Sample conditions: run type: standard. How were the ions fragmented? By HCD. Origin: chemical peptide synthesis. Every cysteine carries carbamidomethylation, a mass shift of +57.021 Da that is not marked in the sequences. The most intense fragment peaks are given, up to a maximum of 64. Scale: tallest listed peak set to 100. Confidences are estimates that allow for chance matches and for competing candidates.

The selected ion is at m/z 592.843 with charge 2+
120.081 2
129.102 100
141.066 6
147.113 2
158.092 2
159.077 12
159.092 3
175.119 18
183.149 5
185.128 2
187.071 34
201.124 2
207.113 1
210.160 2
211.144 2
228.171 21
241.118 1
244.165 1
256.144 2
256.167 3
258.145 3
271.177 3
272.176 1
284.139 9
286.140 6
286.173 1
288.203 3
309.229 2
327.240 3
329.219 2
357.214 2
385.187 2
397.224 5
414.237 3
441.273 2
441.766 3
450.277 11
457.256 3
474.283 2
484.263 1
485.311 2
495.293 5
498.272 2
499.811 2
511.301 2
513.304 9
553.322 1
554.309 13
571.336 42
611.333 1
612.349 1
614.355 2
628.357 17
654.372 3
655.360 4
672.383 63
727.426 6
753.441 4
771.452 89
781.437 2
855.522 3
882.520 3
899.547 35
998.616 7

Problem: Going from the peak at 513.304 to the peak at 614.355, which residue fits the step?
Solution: The observed gap, 101.051, agrees with the residue mass of threonine (T), 101.048.

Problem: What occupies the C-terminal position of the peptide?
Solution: That is arginine (R).

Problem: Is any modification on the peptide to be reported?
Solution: The answer is no.

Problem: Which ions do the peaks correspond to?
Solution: y1 +R at 175.119, y2 +L at 288.203, y3 +W at 474.283, y4 +P at 571.336, y5 +T at 672.383, y6 +V at 771.452, y7 +K at 899.547, y7²⁺ at 450.277, y8 +V at 998.616, y8²⁺ at 499.811, b2 +GE at 187.071, b3 +V at 286.140, b4 +K at 414.237, b5 +V at 513.304, b6 +T at 614.355, y1-NH3 at 158.092, y2-NH3 at 271.177, y3-NH3 at 457.256, y4-H2O at 553.322, y4-NH3 at 554.309, y5-H2O at 654.372, y5-NH3 at 655.360, y6-H2O at 753.441, y7-NH3 at 882.520, y7-H2O²⁺ at 441.273, y7-NH3²⁺ at 441.766, b5-H2O at 495.293, a2 at 159.077, a3 at 258.145, a5 at 485.311, internal VT at 201.124, internal VK at 228.171, internal PW-CO at 256.144, internal PW at 284.139, internal VKV at 327.240, internal KVT at 329.219, internal EVK at 357.214, internal TPW at 385.187, internal PWL at 397.224, internal TPWL at 498.272, imm W at 159.092

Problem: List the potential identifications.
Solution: GEVKVTPWLR (prob. 99%)